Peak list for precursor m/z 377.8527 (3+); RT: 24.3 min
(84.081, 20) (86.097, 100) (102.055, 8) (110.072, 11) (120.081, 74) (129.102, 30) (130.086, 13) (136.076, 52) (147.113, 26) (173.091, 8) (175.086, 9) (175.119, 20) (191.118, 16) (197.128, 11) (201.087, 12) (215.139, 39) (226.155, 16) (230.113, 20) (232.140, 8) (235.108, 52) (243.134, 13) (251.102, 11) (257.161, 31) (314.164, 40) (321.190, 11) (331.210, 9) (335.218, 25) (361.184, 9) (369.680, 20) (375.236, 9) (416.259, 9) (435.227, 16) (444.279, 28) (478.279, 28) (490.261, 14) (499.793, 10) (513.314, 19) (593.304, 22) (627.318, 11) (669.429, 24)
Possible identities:
1. DFLEHDTVR 0.99
Mods: none | Calculated mass: 1130.5356 Da | Precursor error: +0.6 ppm | Matched intensity: 51% | Bonds covered: 5 of 8 | Protein's organism: Psylliodes chrysocephalus | Stretches of unproven order: D1-F2, L3-E4, T7-V8
Marked peaks: 86.10 (L/I immonium), 120.08 (F immonium), 235.11 (a2), 314.16 (y5^2), 215.14 (internal-LE-28), 257.16 (y2-17), 175.12 (y1), 369.68 (y6-18^2), 435.23 (y7^2), 490.26 (y4), 243.13 (internal-LE), 627.32 (y5), 110.07 (H immonium), 375.24 (y3), 102.06 (E immonium)

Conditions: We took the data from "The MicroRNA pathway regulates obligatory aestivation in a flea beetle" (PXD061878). Organism(s): Psylliodes chrysocephalus. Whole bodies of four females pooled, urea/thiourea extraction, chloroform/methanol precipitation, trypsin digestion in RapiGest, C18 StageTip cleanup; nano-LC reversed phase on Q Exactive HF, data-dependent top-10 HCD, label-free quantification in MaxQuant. Sample conditions: material: whole body, adult females (pool of 4). Cleavage enzyme: trypsin. Fragmented by HCD.